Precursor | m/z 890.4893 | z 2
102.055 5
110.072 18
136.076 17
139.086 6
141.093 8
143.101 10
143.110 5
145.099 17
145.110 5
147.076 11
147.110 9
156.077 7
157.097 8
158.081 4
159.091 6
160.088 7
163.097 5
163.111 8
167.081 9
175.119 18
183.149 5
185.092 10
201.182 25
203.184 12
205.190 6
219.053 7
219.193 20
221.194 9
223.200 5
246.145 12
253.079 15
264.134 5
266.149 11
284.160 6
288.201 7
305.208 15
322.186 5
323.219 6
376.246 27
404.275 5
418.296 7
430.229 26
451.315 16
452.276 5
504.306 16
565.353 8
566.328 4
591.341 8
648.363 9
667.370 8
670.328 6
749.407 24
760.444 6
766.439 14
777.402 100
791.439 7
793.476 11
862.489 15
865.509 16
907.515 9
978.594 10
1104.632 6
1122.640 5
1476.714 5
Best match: [iTRAQ8plex]-FNTVVIGSPMPSVQ, 99%
Modified residues: an iTRAQ 8-plex tag on the N-terminus
Monoisotopic mass: 1778.9544 Da
Matched intensity: 19%
Cleavages seen: 10 of 13
Peptide ends: one end was not made by the enzyme
Stretches of unproven order: G7-S8, P9-M10, P11-S12
Peak annotations:
y1: 147.076
y2: 246.145
y4: 430.229
b1: 452.276
b2: 566.328
b3: 667.370
b4-NH3: 749.407
b4: 766.439
b5: 865.509
b6: 978.594
b8-H2O: 1104.632
b8: 1122.640

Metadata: Biological source: Penaeus vannamei. Sample details: material: hepatopancreas; treatment: white spot syndrome virus infection; time: 12 h post infection. The protease here was trypsin. Instrument: Q Exactive HF.